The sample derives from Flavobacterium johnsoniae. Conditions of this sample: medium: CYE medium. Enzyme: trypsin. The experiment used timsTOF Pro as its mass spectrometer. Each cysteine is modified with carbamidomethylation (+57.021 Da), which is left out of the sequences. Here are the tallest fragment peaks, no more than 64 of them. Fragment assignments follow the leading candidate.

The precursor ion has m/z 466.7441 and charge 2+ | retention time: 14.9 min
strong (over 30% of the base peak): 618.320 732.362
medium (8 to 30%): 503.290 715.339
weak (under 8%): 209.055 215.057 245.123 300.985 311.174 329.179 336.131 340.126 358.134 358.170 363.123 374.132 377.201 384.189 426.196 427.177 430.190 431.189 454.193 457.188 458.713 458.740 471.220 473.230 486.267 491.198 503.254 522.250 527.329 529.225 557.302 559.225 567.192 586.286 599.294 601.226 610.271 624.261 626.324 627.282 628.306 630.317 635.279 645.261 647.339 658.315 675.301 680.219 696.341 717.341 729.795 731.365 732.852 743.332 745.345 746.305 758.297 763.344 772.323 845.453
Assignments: 503.290 (y4), 618.320 (y5), 732.362 (y6), 845.453 (y7), 430.190 (b4), 245.123 (y2-NH3), 486.267 (y4-NH3), 715.339 (y6-NH3), 358.170 (y6-NH3++), 329.179 (internal-QIS), 358.134 (internal-NDQ), 471.220 (internal-INDQ)
Proposed peptide: SINDQISR - 99%
Chemical formula: C37H65N13O15; Mass error: +1.4 ppm; Matched intensity: 64%; Bond coverage: 4 of 7; Neutral mass: 931.474 Da; Order taken from the database: Q5-R8